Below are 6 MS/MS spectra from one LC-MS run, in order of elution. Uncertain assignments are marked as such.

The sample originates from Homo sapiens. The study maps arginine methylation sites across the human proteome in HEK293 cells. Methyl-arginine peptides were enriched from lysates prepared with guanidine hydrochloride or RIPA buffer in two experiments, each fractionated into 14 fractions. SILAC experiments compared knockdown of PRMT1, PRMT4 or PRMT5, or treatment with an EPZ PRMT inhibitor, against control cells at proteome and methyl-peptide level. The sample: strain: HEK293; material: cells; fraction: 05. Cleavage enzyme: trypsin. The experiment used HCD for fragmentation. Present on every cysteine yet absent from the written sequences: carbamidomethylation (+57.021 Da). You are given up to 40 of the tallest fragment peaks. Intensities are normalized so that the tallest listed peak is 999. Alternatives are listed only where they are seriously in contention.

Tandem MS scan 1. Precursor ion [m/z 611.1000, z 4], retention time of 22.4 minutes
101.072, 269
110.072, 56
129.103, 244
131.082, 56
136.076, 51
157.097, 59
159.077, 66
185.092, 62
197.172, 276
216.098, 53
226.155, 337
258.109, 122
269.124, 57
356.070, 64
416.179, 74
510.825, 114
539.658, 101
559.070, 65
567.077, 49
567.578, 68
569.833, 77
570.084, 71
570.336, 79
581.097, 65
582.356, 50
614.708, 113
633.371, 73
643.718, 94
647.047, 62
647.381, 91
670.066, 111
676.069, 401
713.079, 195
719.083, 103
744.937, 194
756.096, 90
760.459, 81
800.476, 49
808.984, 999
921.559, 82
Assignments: 808.98 y15++, 676.07 y19+++, 226.16 int. PK, 101.07 immonium Q, 129.10 y1-H2O+, 258.11 int. QE, 510.83 y9++, 614.71 y17+++, 719.08 y20+++, 539.66 y15+++, 643.72 y18+++, 921.56 y17++, 760.46 y14++, 416.18 b4+, 159.08 b2+, 185.09 int. PS, 157.10 int. PS-CO, 269.12 b3-H2O+, 131.08 a2+, 216.10 int. SQ, 582.36 y16+++, 800.48 y15-NH3++
Candidates, best first: {"ASQEPSPKPGTEVIPAAPRKPRK": 0.90}

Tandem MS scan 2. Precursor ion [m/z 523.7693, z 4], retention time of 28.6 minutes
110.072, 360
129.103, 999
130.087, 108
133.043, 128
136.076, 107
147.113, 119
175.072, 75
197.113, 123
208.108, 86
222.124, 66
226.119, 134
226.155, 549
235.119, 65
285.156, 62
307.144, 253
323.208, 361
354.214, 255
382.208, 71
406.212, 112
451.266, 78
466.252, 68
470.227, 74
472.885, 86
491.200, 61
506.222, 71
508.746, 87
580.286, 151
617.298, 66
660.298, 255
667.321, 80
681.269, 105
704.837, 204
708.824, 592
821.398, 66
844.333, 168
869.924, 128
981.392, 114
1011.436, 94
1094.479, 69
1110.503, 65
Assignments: 129.10 y1-H2O+, 708.82 y11++, 226.16 b2+, 323.21 int. PPK, 110.07 immonium H, 354.21 b3+, 660.30 y10++, 307.14 y2+, 844.33 y6+, 580.29 y14+++, 226.12 int. QP, 133.04 immonium C(cam), 869.92 y14++, 147.11 y1+, 981.39 y7+, 406.21 y3+, 130.09 y1-NH3+, 136.08 immonium Y, 681.27 y5+, 472.89 y11+++, 451.27 b4+, 1094.48 y8+, 821.40 y13++, 491.20 y7++
Candidates, best first: {"PKQPPKPPQIHYCDVCK": 0.99}

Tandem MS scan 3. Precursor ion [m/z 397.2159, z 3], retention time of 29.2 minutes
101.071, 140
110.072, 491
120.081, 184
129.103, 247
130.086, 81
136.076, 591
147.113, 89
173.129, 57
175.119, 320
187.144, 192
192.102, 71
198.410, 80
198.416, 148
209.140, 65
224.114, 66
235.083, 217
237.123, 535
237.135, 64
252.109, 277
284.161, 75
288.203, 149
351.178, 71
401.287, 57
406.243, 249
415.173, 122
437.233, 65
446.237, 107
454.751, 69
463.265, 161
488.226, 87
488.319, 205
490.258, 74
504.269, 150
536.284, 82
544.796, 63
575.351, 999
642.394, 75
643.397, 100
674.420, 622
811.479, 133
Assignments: 575.35 y5+, 674.42 y6+, 136.08 immonium Y, 237.12 a2+, 110.07 immonium H, 175.12 y1+, 252.11 int. NH, 406.24 y7++, 488.32 y4+, 463.27 y8++, 288.20 y2+, 811.48 y7+, 415.17 int. YNH, 536.28 y9-NH3++, 351.18 int. NHV, 454.75 y8-NH3++, 224.11 int. NH-CO, 209.14 int. HV-CO, 237.14 int. HV, 544.80 y9++, 401.29 y3+
Candidates, best first: {"TYNHVSSLIR": 0.99}

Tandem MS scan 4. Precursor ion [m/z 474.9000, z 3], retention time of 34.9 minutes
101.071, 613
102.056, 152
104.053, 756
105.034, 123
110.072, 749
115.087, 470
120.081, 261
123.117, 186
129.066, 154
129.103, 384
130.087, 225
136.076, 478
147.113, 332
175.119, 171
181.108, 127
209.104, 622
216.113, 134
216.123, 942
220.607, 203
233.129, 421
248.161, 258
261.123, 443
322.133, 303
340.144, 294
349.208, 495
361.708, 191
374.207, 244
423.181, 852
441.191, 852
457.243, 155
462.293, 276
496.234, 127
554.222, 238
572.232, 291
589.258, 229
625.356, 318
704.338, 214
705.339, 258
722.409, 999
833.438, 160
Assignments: 722.41 y6+, 423.18 b4-H2O+, 441.19 b4+, 104.05 immonium M, 110.07 immonium H, 209.10 b2+, 349.21 y3+, 136.08 immonium Y, 261.12 int. PY, 233.13 int. PY-CO, 129.10 y1-H2O+, 147.11 y1+, 625.36 y5+, 322.13 b3-H2O+, 340.14 b3+, 572.23 b5+, 462.29 y4+, 248.16 y2+, 374.21 int. PYL, 554.22 b5-H2O+, 130.09 y1-NH3+, 361.71 y6++, 833.44 y7-H2O+, 181.11 a2+
Candidates, best first: {"HAMTMQ(+0.98)PYLTTK": 0.60, "HAMTMQPYLTTK isolated at M+1": 0.35}
Either deamidation, or the instrument picked a heavier isotope.

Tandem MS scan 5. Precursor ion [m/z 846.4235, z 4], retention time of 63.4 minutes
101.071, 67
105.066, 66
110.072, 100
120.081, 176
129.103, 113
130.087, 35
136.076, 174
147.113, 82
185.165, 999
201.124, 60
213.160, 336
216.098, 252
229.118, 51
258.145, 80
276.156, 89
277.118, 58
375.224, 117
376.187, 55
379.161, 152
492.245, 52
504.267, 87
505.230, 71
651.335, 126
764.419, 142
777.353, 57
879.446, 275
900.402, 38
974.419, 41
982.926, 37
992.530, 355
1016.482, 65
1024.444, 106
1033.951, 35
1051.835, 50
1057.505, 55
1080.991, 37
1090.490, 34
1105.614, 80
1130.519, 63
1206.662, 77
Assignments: 185.17 a2+, 992.53 y8+, 213.16 b2+, 879.45 y7+, 216.10 int. SQ, 120.08 immonium F, 136.08 immonium Y, 379.16 int. SQY, 764.42 y6+, 651.34 y5+, 375.22 y3+, 129.10 y1-H2O+, 110.07 immonium H, 276.16 y2+, 504.27 y4+, 147.11 y1+, 258.15 y2-H2O+, 1105.61 y9+, 1206.66 y10+, 505.23 int. DLFE, 101.07 immonium Q, 1130.52 b20-H2O++, 201.12 int. IS, 277.12 int. FE, 1057.51 y27+++, 376.19 int. DLF, 492.25 int. ISQY, 229.12 int. LD, 130.09 y1-NH3+
Candidates, best first: {"VISQYLQSTHAPTHSDYTM(+15.99)TLLDLFEVEK": 0.90}

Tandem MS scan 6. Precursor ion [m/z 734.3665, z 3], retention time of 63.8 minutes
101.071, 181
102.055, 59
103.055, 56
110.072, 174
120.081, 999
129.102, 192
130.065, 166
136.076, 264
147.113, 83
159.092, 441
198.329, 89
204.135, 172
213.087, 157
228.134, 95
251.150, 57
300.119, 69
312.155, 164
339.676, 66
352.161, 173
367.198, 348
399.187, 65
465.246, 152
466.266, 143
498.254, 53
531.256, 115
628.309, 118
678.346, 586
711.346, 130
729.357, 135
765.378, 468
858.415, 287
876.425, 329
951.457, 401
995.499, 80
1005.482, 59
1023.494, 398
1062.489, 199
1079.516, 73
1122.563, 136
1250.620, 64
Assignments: 120.08 immonium F, 678.35 y6+, 765.38 y7+, 159.09 immonium W, 951.46 y8+, 1023.49 b8+, 367.20 y3+, 876.43 b7+, 858.42 b7-H2O+, 136.08 immonium Y, 1062.49 y9-NH3+, 129.10 y1-H2O+, 101.07 immonium Q, 110.07 immonium H, 352.16 b3+, 204.14 y2+, 312.16 int. PDV, 213.09 int. PD, 465.25 b4+, 466.27 y4+, 1122.56 b9+, 729.36 b6+, 711.35 b6-H2O+, 628.31 b5+, 531.26 y9-H2O++, 228.13 int. VQ, 147.11 y1+, 995.50 a8+, 1079.52 y9+, 300.12 int. SPD, 339.68 y6++, 399.19 int. SPDV, 1250.62 b10+, 1005.48 b8-H2O+, 251.15 int. HL
Candidates, best first: {"VDHLYTFFVQWSPDVYGK": 0.99}